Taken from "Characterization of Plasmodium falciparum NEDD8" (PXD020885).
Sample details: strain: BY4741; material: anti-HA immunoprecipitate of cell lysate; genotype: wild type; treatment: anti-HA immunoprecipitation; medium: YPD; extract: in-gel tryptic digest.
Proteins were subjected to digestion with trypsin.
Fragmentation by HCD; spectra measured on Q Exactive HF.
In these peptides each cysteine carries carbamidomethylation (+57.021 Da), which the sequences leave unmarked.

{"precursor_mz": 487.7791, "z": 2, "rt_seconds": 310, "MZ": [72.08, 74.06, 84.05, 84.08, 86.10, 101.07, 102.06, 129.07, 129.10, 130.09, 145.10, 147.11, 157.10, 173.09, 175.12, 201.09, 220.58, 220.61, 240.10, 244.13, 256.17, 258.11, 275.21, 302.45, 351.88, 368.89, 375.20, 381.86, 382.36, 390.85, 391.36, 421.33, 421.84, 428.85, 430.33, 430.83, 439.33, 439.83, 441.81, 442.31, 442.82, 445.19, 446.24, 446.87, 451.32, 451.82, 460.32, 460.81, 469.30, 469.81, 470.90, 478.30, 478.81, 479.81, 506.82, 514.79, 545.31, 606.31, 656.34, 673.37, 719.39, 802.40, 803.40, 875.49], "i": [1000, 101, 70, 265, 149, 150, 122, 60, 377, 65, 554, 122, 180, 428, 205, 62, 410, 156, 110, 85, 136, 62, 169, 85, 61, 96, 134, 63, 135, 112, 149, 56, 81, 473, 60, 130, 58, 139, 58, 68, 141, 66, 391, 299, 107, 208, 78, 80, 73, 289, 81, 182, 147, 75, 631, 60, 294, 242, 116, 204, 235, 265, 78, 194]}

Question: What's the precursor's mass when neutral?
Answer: 973.544 Da, which is the difference m/z − 1.00728 multiplied by 2.

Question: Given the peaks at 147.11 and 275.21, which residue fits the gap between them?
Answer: Subtraction gives 128.10, which matches the residue mass of lysine (K) (128.09).

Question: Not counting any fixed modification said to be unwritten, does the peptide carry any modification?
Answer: No modifications to list.

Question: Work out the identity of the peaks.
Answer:
* 147.11 = y1
* 275.21 = y2
* 606.31 = y5
* 719.39 = y6
* 875.49 = y8
* 157.10 = b2
* 256.17 = b3
* 130.09 = y1-NH3
* 129.10 = a2
* 445.19 = internal-LSED
* 72.08 = Imm-V
* 84.05 = Imm-E-H2O
* 84.08 = Imm-K-NH3
* 86.10 = Imm-L/I
* 102.06 = Imm-E

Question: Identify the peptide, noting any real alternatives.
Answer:
#1 VGVLSEDKK (0.99)

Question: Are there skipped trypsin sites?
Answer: 1 in total, after K8.